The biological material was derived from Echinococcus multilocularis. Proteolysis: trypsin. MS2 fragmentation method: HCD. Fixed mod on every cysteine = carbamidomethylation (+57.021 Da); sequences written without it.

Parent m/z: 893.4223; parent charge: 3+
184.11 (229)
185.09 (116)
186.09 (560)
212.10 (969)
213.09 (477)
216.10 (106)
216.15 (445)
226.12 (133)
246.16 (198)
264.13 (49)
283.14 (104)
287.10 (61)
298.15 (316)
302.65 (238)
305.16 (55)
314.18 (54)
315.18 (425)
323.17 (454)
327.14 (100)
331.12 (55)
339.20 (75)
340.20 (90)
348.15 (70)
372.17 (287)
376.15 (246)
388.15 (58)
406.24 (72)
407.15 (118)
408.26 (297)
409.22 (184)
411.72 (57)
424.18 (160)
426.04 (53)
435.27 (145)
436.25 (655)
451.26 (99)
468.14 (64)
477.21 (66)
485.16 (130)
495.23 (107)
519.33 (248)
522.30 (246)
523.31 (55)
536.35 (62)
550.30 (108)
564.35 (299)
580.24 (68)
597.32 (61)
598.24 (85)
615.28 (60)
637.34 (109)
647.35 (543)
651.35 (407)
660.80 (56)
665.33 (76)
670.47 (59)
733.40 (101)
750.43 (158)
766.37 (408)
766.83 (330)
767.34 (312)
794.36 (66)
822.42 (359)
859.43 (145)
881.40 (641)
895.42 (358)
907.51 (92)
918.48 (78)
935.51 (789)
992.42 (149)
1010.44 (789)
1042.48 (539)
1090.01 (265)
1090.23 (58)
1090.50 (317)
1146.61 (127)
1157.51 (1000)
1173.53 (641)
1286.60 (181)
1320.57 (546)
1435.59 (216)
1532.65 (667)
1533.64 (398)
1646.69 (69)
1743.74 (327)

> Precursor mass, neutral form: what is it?
The calculation (m/z − 1.00728) × 3 returns 2677.245 Da.

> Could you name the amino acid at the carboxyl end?
Residue: arginine (R).

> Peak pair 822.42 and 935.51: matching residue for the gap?
For a gap of 113.09, the match is leucine or isoleucine (L/I), with residue mass 113.08.

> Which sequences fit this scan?
1. GQWKPPQIPNPDYFEDDELYAR (confident)

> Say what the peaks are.
184.11 internal PN-CO, 185.09 internal PD-CO, 186.09 b2, 212.10 internal PN, 213.09 internal PD, 226.12 internal PQ, 246.16 y2, 315.18 internal WK, 323.17 internal PPQ, 339.20 internal PQI, 372.17 b3, 376.15 internal PDY, 409.22 y3, 411.72 b7²⁺, 424.18 internal PNPD, 436.25 internal PPQI, 451.26 internal KPPQ, 522.30 y4, 597.32 b5, 647.35 internal PPQIPN, 651.35 y5, 660.80 y10²⁺, 766.37 y6, 766.83 y12²⁺, 822.42 b7, 881.40 y7, 918.48 b8-NH3, 935.51 b8, 992.42 y8-H2O, 1010.44 y8, 1090.01 y18²⁺, 1146.61 b10, 1157.51 y9, 1320.57 y10, 1435.59 y11, 1532.65 y12, 1646.69 y13, 1743.74 y14
Likely interfering peptide: TNDGNLMFTEDDFLR (2+, m/z 894.40): 216.10 b2, 331.12 b3, 388.15 b4, 435.27 y3, 550.30 y4, 665.33 y5, 895.42 y7, 1042.48 y8, 1173.53 y9, 1286.60 y10